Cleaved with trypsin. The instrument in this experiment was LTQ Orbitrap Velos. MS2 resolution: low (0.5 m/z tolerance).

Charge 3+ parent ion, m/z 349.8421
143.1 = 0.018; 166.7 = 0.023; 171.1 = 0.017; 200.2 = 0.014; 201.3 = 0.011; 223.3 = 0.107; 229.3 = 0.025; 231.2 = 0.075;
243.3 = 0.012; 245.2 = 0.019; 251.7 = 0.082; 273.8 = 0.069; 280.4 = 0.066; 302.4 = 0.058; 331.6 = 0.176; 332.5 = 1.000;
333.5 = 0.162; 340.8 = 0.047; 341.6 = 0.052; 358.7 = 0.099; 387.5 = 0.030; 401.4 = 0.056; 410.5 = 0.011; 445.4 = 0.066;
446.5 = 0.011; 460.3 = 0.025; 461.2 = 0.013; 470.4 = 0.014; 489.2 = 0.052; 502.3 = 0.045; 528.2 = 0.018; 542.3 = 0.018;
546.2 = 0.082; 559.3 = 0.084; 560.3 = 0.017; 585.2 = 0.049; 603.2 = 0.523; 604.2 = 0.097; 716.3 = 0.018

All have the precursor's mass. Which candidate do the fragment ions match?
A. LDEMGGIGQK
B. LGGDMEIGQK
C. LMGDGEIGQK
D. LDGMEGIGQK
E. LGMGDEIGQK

Pick A, LDEMGGIGQK. Matches among the b and y ions: 14 for A, 8 for B, 8 for C, 11 for D and 9 for E.

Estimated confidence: very high, 99%
What each peak is: y3²⁺ (166.7), y4²⁺ (223.3), b2 (229.3), y5²⁺ (251.7), b5²⁺ (273.8), y6²⁺ (280.4), b6²⁺ (302.4), y3 (332.5), b7²⁺ (358.7), b8²⁺ (387.5), y8-H2O²⁺ (401.4), y4 (445.4), y4 isotope (446.5), b4 (489.2), y5 (502.3), b5 (546.2), y6 (559.3), y6 isotope (560.3), b6-H2O (585.2), b6 (603.2), b6 isotope (604.2), b7 (716.3)